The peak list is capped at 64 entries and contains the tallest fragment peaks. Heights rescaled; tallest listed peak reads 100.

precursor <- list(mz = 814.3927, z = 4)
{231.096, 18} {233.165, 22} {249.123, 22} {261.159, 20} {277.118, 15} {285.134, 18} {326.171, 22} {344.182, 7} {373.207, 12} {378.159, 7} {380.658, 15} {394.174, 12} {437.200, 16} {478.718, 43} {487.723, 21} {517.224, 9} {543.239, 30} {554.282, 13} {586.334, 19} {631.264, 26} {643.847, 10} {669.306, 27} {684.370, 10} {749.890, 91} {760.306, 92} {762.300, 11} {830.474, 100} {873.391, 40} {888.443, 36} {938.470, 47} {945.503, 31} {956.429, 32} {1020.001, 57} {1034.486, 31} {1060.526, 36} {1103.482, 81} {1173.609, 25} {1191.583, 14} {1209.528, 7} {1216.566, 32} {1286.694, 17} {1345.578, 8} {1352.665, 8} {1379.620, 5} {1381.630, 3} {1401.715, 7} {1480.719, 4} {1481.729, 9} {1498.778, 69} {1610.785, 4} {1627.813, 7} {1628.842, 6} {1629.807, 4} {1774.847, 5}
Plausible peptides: {"HFTMNELTELYTFEPDLLDDPNSEKKK": "very strong"}
Chemical formula: C145H220N34O49S; Monoisotopic mass: 3253.5489 Da; Precursor mass error: -2.2 ppm; Intensity explained: 83%; Bonds covered: 17 of 26; Protein: Transcriptional regulator ATRX (Atrx, Q61687); Location: 2181-2207; Protein's organism: Mus musculus; Precursor neutral mass: 3253.542 Da; Residues whose order the peaks leave open: H1-F2, T3-M4, T12-F13, P21-K27
Marked peaks: internal-TE 231.096 | internal-FT 249.123 | internal-FE 277.118 | b2 285.134 | internal-PDL 326.171 | internal-ELT 344.182 | b6++ 380.658 | b7++ 437.200 | b8-H2O++ 478.718 | b8++ 487.723 | b4 517.224 | b9-H2O++ 543.239 | internal-PDLLD 554.282 | b5 631.264 | y11++ 643.847 | internal-PDLLDD 669.306 | internal-PNSEKK 684.370 | y13++ 749.890 | b6 760.306 | y7 830.474 | b7 873.391 | y16++ 938.470 | y8 945.503 | b8-H2O 956.429 | y17++ 1020.001 | y9 1060.526 | b9 1103.482 | y10 1173.609 | y20++ 1191.583 | b10 1216.566 | y11 1286.694 | b11 1379.620 | y12 1401.715 | y13 1498.778 | y14-NH3 1610.785 | y14 1627.813

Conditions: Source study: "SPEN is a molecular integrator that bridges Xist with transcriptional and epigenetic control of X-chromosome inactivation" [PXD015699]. Taxon: Mus musculus. Recorded for this sample: material: nuclear extract; extract: GFP-trap immunoprecipitate. The digesting enzyme was trypsin. How were the spectra acquired? On Q Exactive HF-X, using HCD.